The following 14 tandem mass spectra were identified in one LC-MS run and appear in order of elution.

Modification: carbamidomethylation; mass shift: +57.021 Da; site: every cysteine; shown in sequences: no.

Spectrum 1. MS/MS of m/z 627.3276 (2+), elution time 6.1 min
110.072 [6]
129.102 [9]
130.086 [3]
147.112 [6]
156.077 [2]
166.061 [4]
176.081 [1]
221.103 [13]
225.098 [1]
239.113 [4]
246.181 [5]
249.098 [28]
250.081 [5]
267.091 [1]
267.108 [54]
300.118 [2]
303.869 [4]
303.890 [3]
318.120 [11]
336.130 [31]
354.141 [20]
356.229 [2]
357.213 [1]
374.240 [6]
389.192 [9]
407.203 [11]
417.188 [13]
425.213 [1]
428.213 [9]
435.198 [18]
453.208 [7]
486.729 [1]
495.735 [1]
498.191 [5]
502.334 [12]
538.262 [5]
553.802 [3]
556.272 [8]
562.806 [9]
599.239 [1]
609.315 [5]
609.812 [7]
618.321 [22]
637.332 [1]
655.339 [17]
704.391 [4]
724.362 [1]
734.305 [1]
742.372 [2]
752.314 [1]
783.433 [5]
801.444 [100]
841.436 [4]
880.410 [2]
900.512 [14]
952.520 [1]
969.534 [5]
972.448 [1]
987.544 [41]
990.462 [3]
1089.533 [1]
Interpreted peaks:
147.112,y1
246.181,y2
374.240,y3
502.334,y4
704.391,y6
801.444,y7
900.512,y8
987.544,y9
562.806,y10++
267.108,b2
354.141,b3
453.208,b4
752.314,b7
880.410,b8
129.102,y1-H2O
130.086,y1-NH3
356.229,y3-H2O
357.213,y3-NH3
783.433,y7-H2O
969.534,y9-H2O
553.802,y10-H2O++
249.098,b2-H2O
336.130,b3-H2O
435.198,b4-H2O
734.305,b7-H2O
990.462,b9-H2O
495.735,b9-H2O++
1089.533,b10-H2O
239.113,a2
425.213,a4
618.321,precursor-H2O++
225.098,internal HS
300.118,internal PSD
428.213,internal PSDK
556.272,internal PSDKQ
655.339,internal PSDKQV
110.072,immonium H
Match: EHSVPSDKQVK (99%)
Modifications: none
Measured neutral mass: 1252.641 Da

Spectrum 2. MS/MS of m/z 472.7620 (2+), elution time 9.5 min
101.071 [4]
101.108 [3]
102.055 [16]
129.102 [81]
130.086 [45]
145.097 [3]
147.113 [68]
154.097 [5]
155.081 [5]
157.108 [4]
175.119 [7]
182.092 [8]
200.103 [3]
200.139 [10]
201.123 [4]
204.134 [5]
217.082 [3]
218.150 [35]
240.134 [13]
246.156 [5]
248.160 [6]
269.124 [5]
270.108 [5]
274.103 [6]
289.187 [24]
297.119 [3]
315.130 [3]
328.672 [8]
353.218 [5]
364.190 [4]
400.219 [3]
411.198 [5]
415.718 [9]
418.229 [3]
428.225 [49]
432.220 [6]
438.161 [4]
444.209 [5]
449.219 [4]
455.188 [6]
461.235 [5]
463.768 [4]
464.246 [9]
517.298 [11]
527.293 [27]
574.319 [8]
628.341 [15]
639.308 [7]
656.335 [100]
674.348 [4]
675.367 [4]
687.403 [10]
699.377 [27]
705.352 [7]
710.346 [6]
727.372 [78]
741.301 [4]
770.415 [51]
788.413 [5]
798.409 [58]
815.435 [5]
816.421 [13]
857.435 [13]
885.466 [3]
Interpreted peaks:
147.113,y1
218.150,y2
289.187,y3
418.229,y4
517.298,y5
788.413,y8
428.225,b4
527.293,b5
656.335,b6
328.672,b6++
727.372,b7
364.190,b7++
798.409,b8
129.102,y1-H2O
130.086,y1-NH3
200.139,y2-H2O
201.123,y2-NH3
400.219,y4-H2O
411.198,b4-NH3
639.308,b6-NH3
710.346,b7-NH3
628.341,a6
699.377,a7
770.415,a8
464.246,precursor-NH3++
101.108,immonium K
102.055,immonium E
Match: RGVDVEAAK (99%)
Modifications: none
Measured neutral mass: 943.509 Da

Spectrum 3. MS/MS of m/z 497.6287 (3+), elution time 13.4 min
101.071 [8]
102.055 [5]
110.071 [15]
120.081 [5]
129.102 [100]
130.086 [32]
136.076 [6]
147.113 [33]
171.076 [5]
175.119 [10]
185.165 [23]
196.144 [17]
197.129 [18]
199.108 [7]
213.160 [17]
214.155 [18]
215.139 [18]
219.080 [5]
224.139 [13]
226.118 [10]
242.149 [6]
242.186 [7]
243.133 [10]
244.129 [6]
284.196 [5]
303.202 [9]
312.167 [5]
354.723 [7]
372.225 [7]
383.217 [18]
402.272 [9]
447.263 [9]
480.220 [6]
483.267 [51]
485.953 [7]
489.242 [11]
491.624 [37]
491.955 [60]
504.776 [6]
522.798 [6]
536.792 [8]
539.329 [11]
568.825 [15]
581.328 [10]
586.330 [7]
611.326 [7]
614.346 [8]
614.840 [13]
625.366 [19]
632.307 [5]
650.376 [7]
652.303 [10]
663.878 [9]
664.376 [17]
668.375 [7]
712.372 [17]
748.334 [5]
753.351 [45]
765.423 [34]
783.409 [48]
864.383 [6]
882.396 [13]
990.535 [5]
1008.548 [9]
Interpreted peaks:
147.113,y1
303.202,y3
402.272,y4
539.329,y5
668.375,y6
765.423,y7
383.217,y7++
447.263,y8++
1008.548,y9
504.776,y9++
568.825,y10++
625.366,y11++
242.149,b2
129.102,y1-H2O
130.086,y1-NH3
990.535,y9-H2O
224.139,b2-H2O
581.328,b5-NH3
354.723,b6-H2O++
536.792,b9-NH3++
586.330,b10-NH3++
614.346,b11-H2O++
614.840,b11-NH3++
663.878,b12-H2O++
664.376,b12-NH3++
101.071,a1
214.155,a2
491.624,precursor-H2O+++
491.955,precursor-NH3+++
242.186,internal LK
244.129,internal KD
372.225,internal KDK
102.055,immonium E
110.071,immonium H
Match: QLLKDKPEHVGVK (99%)
Modifications: none
Measured neutral mass: 1489.864 Da

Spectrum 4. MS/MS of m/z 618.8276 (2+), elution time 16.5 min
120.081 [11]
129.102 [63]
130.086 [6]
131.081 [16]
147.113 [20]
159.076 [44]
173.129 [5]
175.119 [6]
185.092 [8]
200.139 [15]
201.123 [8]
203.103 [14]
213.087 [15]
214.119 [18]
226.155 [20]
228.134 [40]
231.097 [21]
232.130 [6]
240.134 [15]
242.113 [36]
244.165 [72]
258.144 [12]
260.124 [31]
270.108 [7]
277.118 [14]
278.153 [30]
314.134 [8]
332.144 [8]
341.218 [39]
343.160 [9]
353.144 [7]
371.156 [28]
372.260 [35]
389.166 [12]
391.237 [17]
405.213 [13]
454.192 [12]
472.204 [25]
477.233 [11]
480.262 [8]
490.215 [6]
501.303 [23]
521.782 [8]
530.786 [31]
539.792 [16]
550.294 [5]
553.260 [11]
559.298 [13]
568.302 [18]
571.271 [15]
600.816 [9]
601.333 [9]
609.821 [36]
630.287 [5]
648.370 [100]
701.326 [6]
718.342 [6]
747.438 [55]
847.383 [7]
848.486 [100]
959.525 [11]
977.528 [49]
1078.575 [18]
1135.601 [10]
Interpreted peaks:
147.113,y1
244.165,y2
372.260,y3
501.303,y4
648.370,y5
747.438,y6
848.486,y7
977.528,y8
1078.575,y9
539.792,y9++
1135.601,y10
568.302,y10++
159.076,b2
260.124,b3
389.166,b4
490.215,b5
129.102,y1-H2O
130.086,y1-NH3
226.155,y2-H2O
959.525,y8-H2O
480.262,y8-H2O++
530.786,y9-H2O++
559.298,y10-H2O++
242.113,b3-H2O
371.156,b4-H2O
472.204,b5-H2O
571.271,b6-H2O
718.342,b7-H2O
847.383,b8-H2O
131.081,a2
232.130,a3
609.821,precursor-H2O++
173.129,internal TV-CO
201.123,internal TV
203.103,internal TE-CO
213.087,internal TE-H2O
231.097,internal TE
240.134,internal EK-H2O
258.144,internal EK
277.118,internal FE
314.134,internal TET-H2O
332.144,internal TET
405.213,internal FEK
477.233,internal ETVF
120.081,immonium F
Match: TGTETVFEKPK (99%)
Modifications: none
Measured neutral mass: 1235.641 Da

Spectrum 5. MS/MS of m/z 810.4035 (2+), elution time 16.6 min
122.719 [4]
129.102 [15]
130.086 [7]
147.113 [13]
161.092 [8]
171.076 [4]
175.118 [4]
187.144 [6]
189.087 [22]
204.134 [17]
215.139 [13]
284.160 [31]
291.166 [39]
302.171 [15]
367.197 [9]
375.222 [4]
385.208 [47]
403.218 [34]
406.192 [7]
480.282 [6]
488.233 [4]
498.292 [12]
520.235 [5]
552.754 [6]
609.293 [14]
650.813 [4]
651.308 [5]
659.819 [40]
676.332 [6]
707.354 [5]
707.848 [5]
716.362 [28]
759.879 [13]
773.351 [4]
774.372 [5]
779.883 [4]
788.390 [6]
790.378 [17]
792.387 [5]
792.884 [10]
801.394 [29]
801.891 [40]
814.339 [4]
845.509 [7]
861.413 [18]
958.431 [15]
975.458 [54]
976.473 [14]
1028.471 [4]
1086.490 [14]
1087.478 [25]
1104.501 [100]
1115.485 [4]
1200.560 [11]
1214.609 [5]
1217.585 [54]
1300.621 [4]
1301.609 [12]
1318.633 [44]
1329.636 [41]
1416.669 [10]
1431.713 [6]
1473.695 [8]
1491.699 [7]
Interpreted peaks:
147.113,y1
204.134,y2
291.166,y3
406.192,y4
520.235,y5
676.332,y6
790.378,y7
861.413,y8
975.458,y9
488.233,y9++
1104.501,y10
552.754,y10++
1217.585,y11
609.293,y11++
1318.633,y12
659.819,y12++
1431.713,y13
716.362,y13++
759.879,y14++
189.087,b2
302.171,b3
403.218,b4
1214.609,b11
1329.636,b12
1416.669,b13
1473.695,b14
129.102,y1-H2O
130.086,y1-NH3
773.351,y7-NH3
958.431,y9-NH3
1086.490,y10-H2O
1087.478,y10-NH3
1200.560,y11-NH3
1300.621,y12-H2O
1301.609,y12-NH3
650.813,y12-H2O++
651.308,y12-NH3++
707.354,y13-H2O++
707.848,y13-NH3++
171.076,b2-H2O
284.160,b3-H2O
385.208,b4-H2O
498.292,b5-H2O
161.092,a2
375.222,a4
801.394,precursor-H2O++
801.891,precursor-NH3++
187.144,internal LT-CO
215.139,internal LT
Match: TSLTIENANRNDSGK (99%)
Modifications: none
Measured neutral mass: 1618.792 Da

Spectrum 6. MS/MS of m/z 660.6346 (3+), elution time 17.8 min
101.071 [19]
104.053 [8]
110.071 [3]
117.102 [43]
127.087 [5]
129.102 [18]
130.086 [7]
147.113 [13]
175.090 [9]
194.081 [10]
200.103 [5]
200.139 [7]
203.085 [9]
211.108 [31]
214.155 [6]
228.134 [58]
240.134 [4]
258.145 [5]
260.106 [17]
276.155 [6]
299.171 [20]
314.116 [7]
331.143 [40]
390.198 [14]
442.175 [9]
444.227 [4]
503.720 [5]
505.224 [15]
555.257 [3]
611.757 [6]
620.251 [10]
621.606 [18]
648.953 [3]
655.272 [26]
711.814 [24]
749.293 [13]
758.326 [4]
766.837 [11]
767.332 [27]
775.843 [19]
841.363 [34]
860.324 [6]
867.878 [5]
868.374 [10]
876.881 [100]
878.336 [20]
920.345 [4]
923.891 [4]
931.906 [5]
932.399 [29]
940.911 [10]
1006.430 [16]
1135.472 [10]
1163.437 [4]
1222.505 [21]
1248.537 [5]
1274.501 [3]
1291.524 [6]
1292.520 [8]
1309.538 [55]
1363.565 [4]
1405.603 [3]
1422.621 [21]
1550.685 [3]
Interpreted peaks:
147.113,y1
276.155,y2
390.198,y3
505.224,y4
620.251,y5
749.293,y6
878.336,y7
1006.430,y8
503.720,y8++
1135.472,y9
1222.505,y10
611.757,y10++
1309.538,y11
655.272,y11++
1422.621,y12
711.814,y12++
1550.685,y13
775.843,y13++
841.363,y14++
876.881,y15++
940.911,y16++
228.134,b2
299.171,b3
129.102,y1-H2O
130.086,y1-NH3
258.145,y2-H2O
860.324,y7-H2O
1291.524,y11-H2O
1292.520,y11-NH3
1405.603,y12-NH3
766.837,y13-H2O++
767.332,y13-NH3++
867.878,y15-H2O++
868.374,y15-NH3++
931.906,y16-H2O++
932.399,y16-NH3++
211.108,b2-NH3
200.139,a2
175.090,internal AM-CO
200.103,internal QA
203.085,internal AM
260.106,internal MQ
331.143,internal QAM
444.227,internal AMQI
101.071,immonium Q
104.053,immonium M
Match: VQAMQISSEKEEDDNEK (99%)
Modifications: none
Measured neutral mass: 1978.882 Da

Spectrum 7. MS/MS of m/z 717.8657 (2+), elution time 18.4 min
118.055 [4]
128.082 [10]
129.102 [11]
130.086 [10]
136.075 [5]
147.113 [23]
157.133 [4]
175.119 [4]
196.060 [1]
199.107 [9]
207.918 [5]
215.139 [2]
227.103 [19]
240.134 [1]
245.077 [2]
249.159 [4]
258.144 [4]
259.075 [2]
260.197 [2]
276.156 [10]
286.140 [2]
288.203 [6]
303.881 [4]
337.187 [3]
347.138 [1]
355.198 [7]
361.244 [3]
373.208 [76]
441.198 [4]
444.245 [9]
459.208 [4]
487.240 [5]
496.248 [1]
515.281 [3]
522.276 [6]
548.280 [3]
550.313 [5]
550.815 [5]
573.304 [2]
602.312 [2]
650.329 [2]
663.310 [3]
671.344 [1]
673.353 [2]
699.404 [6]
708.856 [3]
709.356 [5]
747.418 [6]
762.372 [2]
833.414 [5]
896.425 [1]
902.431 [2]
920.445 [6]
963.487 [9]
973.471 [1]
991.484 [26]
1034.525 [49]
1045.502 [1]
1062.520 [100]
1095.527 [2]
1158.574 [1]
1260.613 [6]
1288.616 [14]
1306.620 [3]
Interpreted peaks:
147.113,y1
276.156,y2
373.208,y3
444.245,y4
515.281,y5
602.312,y6
673.353,y7
522.276,y10++
1158.574,y11
548.280,b4
663.310,b5
762.372,b6
833.414,b7
920.445,b8
991.484,b9
496.248,b9++
1062.520,b10
1288.616,b12
129.102,y1-H2O
130.086,y1-NH3
258.144,y2-H2O
355.198,y3-H2O
902.431,b8-H2O
973.471,b9-H2O
487.240,b9-H2O++
1045.502,b10-NH3
249.159,a2
963.487,a9
1034.525,a10
1260.613,a12
708.856,precursor-H2O++
709.356,precursor-NH3++
199.107,internal PE-CO
227.103,internal PE
240.134,internal AAP
286.140,internal DVA
136.075,immonium Y
Match: LYDRDVASAAPEK (99%)
Modifications: none
Measured neutral mass: 1433.717 Da

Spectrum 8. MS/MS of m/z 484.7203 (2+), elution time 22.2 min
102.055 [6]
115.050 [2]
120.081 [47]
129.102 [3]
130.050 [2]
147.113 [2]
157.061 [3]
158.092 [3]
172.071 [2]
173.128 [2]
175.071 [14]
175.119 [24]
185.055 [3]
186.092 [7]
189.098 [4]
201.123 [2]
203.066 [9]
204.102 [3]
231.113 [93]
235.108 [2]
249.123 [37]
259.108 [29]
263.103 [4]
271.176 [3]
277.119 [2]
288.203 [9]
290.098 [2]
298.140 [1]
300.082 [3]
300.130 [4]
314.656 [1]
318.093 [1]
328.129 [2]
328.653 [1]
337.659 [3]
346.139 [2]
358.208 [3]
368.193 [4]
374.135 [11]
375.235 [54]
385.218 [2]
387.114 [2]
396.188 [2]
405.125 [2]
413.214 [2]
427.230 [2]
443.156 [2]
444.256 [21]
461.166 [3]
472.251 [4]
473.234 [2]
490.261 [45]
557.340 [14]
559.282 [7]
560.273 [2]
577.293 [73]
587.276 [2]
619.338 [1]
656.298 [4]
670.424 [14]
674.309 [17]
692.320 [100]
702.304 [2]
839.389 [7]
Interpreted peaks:
175.119,y1
288.203,y2
375.235,y3
490.261,y4
577.293,y5
692.320,y6
839.389,y7
277.119,b2
158.092,y1-NH3
271.176,y2-NH3
358.208,y3-NH3
472.251,y4-H2O
473.234,y4-NH3
559.282,y5-H2O
560.273,y5-NH3
674.309,y6-H2O
337.659,y6-H2O++
259.108,b2-H2O
374.135,b3-H2O
461.166,b4-H2O
102.055,a1
249.123,a2
173.128,internal SL-CO
175.071,internal DS-CO
185.055,internal DS-H2O
201.123,internal SL
203.066,internal DS
235.108,internal FD-CO
263.103,internal FD
290.098,internal SDS
300.082,internal DSD-H2O
318.093,internal DSD
405.125,internal DSDS
120.081,immonium F
Match: EFDSDSLR (99%)
Modifications: none
Measured neutral mass: 967.426 Da
Looks chimeric with: GGGQIIPTAR (2+), giving b2 115.050, b3 172.071, b4 300.130, b5 413.214, y4 444.256, y5 557.340, y6 670.424

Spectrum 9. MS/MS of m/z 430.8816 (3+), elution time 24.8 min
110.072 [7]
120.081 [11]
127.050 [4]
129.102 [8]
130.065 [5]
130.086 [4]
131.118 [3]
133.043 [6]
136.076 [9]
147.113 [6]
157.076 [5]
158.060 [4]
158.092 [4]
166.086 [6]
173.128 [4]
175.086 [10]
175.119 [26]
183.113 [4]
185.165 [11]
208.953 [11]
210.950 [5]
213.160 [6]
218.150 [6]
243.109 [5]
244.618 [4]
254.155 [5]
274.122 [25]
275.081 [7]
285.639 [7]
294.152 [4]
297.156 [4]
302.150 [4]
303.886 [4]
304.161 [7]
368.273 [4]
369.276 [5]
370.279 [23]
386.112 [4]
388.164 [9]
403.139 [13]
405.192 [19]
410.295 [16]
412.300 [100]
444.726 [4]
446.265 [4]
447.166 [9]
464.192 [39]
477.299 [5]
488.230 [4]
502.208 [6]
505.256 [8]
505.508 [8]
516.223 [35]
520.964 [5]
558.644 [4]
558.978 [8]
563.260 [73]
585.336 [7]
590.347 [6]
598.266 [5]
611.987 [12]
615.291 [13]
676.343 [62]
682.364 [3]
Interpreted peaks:
175.119,y1
304.161,y2
464.192,y3
563.260,y4
676.343,y5
274.122,b2
388.164,b3
516.223,b4
615.291,b5
158.092,y1-NH3
447.166,y3-NH3
598.266,b5-NH3
488.230,a4
185.165,internal VL-CO
213.160,internal VL
243.109,internal NQ
275.081,internal CN
403.139,internal CNQ
502.208,internal CNQV
133.043,immonium C(cam)
Match: ICNQVLVCER (99%)
Modifications: only the fixed ones
Measured neutral mass: 1289.623 Da

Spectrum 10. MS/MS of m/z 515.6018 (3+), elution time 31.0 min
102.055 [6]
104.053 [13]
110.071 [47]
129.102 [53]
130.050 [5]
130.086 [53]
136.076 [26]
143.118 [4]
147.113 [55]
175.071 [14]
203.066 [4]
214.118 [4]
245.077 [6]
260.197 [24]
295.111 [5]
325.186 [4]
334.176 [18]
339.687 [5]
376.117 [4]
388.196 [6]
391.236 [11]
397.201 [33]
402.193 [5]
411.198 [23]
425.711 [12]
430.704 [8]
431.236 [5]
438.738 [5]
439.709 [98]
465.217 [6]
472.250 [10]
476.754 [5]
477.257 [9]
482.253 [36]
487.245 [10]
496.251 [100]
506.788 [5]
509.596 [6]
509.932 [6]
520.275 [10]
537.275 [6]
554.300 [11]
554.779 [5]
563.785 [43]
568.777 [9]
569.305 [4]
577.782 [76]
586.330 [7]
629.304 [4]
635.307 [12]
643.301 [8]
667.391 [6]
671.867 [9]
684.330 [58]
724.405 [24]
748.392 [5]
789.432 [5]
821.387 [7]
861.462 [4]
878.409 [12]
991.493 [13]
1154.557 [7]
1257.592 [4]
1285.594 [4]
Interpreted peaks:
147.113,y1
260.197,y2
391.236,y3
554.300,y4
724.405,y6
861.462,y7
431.236,y7++
537.275,y9++
671.867,y11++
477.257,y12+++
203.066,b2
472.250,b4
569.305,b5
684.330,b6
821.387,b7
411.198,b7++
878.409,b8
439.709,b8++
991.493,b9
496.251,b9++
1154.557,b10
577.782,b10++
1285.594,b11
643.301,b11++
129.102,y1-H2O
130.086,y1-NH3
402.193,b7-H2O++
430.704,b8-H2O++
487.245,b9-H2O++
568.777,b10-H2O++
175.071,a2
509.596,precursor-H2O+++
295.111,internal YM
334.176,internal GLY
465.217,internal GLYM
104.053,immonium M
110.071,immonium H
136.076,immonium Y
509.932,precursor-H2O+++ isotope
Match: DSLRPDHGLYMIK (99%)
Modifications: none
Measured neutral mass: 1543.784 Da

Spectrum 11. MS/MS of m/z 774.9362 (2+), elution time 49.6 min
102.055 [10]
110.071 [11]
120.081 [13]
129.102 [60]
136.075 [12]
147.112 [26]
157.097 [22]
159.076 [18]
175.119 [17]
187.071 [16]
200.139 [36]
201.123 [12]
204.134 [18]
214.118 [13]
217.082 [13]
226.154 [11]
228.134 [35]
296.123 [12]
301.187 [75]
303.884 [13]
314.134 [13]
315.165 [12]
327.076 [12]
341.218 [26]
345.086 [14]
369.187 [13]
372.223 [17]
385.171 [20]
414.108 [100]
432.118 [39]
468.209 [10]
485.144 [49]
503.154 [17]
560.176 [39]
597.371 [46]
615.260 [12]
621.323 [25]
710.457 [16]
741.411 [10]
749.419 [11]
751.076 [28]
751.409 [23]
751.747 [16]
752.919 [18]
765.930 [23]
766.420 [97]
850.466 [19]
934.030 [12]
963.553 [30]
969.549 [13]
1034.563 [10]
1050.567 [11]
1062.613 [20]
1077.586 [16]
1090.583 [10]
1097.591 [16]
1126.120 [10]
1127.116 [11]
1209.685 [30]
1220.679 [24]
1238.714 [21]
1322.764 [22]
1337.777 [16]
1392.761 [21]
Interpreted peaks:
175.119,y1
1392.761,y14
1050.567,b10
1220.679,b12
369.187,y4-NH3
621.323,b5-H2O
765.930,precursor-H2O++
766.420,precursor-NH3++
120.081,immonium F
136.075,immonium Y
Match: RATYFLAGLGLGPGR (90%)
Modifications: none
Measured neutral mass: 1547.858 Da

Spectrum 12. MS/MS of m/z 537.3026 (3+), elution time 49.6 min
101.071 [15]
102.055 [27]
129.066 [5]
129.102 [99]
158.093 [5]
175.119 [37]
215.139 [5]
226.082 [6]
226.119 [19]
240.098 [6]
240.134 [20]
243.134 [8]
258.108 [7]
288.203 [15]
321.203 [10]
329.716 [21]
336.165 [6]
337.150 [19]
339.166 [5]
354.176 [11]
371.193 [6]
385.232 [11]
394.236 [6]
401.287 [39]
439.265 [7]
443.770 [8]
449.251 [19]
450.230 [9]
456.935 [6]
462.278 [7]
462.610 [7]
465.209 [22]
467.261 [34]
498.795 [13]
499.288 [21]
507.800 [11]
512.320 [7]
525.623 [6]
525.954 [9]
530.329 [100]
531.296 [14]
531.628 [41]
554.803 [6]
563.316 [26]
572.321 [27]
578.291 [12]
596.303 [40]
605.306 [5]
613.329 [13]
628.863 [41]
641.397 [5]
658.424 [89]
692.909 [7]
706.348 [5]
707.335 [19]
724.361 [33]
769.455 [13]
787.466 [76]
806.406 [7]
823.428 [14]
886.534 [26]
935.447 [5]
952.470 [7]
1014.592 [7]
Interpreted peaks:
175.119,y1
288.203,y2
401.287,y3
530.329,y4
658.424,y5
329.716,y5++
787.466,y6
394.236,y6++
886.534,y7
443.770,y7++
1014.592,y8
507.800,y8++
572.321,y9++
628.863,y10++
692.909,y11++
462.278,y11+++
226.082,b2
354.176,b3
467.261,b4
596.303,b5
724.361,b6
823.428,b7
952.470,b8
605.306,b10++
158.093,y1-NH3
512.320,y4-H2O
641.397,y5-NH3
321.203,y5-NH3++
769.455,y6-H2O
385.232,y6-H2O++
498.795,y8-H2O++
499.288,y8-NH3++
563.316,y9-H2O++
336.165,b3-H2O
337.150,b3-NH3
449.251,b4-H2O
450.230,b4-NH3
578.291,b5-H2O
706.348,b6-H2O
707.335,b6-NH3
806.406,b7-NH3
935.447,b8-NH3
439.265,a4
531.296,precursor-H2O+++
531.628,precursor-NH3+++
215.139,internal LE-CO
240.098,internal EQ-H2O
243.134,internal LE
258.108,internal EQ
371.193,internal LEQ
101.071,immonium Q
102.055,immonium E
462.610,y11+++ isotope
Match: [Gln->pyro-Glu]-QNKLEQVEKELLR (99%)
Modifications: cyclisation to pyroglutamate on the N-terminus
Measured neutral mass: 1608.886 Da

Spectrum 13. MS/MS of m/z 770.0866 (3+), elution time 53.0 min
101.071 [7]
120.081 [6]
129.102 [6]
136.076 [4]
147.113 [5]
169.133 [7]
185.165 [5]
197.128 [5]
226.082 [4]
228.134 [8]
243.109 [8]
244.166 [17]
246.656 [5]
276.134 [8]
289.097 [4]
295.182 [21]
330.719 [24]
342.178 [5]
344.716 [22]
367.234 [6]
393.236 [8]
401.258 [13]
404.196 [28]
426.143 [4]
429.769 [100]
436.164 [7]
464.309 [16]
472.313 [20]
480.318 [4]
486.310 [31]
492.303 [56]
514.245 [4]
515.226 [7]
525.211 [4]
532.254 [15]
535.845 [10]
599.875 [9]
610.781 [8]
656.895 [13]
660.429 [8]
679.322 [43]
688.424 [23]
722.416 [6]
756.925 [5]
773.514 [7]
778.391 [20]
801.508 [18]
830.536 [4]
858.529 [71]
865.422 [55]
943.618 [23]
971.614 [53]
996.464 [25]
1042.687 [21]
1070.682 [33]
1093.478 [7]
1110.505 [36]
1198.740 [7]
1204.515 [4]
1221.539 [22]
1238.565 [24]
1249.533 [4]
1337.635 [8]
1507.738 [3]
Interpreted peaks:
147.113,y1
244.166,y2
404.196,y3
532.254,y4
679.322,y5
778.391,y6
865.422,y7
996.464,y8
1110.505,y9
1238.565,y10
1337.635,y11
1507.738,y13
393.236,b3
492.303,b4
246.656,b4++
295.182,b5++
688.424,b6
344.716,b6++
801.508,b7
401.258,b7++
858.529,b8
429.769,b8++
971.614,b9
486.310,b9++
1070.682,b10
535.845,b10++
1198.740,b11
599.875,b11++
656.895,b12++
722.416,b13++
129.102,y1-H2O
514.245,y4-H2O
515.226,y4-NH3
1093.478,y9-NH3
1221.539,y10-NH3
610.781,y10-H2O++
120.081,b2-NH3++
756.925,b14-H2O++
464.309,a4
660.429,a6
773.514,a7
830.536,a8
943.618,a9
1042.687,a10
169.133,internal VP-CO
197.128,internal VP
228.134,internal VQ
243.109,internal QN
276.134,internal FQ
289.097,internal QC
342.178,internal VQN
367.234,internal PVLG
436.164,internal FQC
480.318,internal PVLGL
101.071,immonium Q
Match: RVHVPVLGLVQNMSVFQCPK (99%)
Modifications: only the fixed ones
Measured neutral mass: 2307.238 Da

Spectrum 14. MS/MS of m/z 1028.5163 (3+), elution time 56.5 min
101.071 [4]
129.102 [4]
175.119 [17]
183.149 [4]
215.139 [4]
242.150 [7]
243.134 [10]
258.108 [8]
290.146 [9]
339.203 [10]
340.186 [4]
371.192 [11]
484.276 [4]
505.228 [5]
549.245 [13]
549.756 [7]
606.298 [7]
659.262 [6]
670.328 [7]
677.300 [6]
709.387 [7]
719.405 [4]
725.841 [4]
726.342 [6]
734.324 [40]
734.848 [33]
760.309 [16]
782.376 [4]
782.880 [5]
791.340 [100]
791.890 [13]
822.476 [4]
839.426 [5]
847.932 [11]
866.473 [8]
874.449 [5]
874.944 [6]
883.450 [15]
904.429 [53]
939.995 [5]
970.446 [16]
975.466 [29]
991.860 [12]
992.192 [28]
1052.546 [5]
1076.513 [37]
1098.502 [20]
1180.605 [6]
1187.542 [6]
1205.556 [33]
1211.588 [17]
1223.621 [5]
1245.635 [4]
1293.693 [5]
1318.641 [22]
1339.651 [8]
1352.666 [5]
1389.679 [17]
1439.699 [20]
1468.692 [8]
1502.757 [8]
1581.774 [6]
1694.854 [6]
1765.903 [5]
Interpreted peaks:
175.119,y1
290.146,y2
549.245,y4
677.300,y5
734.324,y6
791.340,y7
904.429,y8
975.466,y9
1076.513,y10
1205.556,y11
1318.641,y12
1389.679,y13
1502.757,y14
659.262,b5
760.309,b6
970.446,b8
1098.502,b9
549.756,b9++
1211.588,b10
606.298,b10++
1339.651,b11
670.328,b11++
1468.692,b12
734.848,b12++
1581.774,b13
1694.854,b14
847.932,b14++
1765.903,b15
883.450,b15++
939.995,b16++
1187.542,y11-H2O
725.841,b12-H2O++
726.342,b12-NH3++
782.880,b13-NH3++
839.426,b14-NH3++
874.449,b15-H2O++
874.944,b15-NH3++
215.139,internal EL-CO
242.150,internal IQ
243.134,internal EL
258.108,internal QE
339.203,internal PIQ
371.192,internal LQE
484.276,internal LQEL
709.387,internal PIQLQE
101.071,immonium Q
Match: EEREDTPIQLQELLALETALGGQCVDR (99%)
Modifications: only the fixed ones
Measured neutral mass: 3082.527 Da

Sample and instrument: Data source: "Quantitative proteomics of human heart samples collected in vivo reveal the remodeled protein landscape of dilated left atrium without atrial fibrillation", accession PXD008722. Sample organism: Homo sapiens. The sample: material: right atrium biopsy; clinical group: mitral valve regurgitation; fraction: 7. Protease for the digest: trypsin. The mass spectrometer used was Q Exactive, with HCD as the fragmentation method.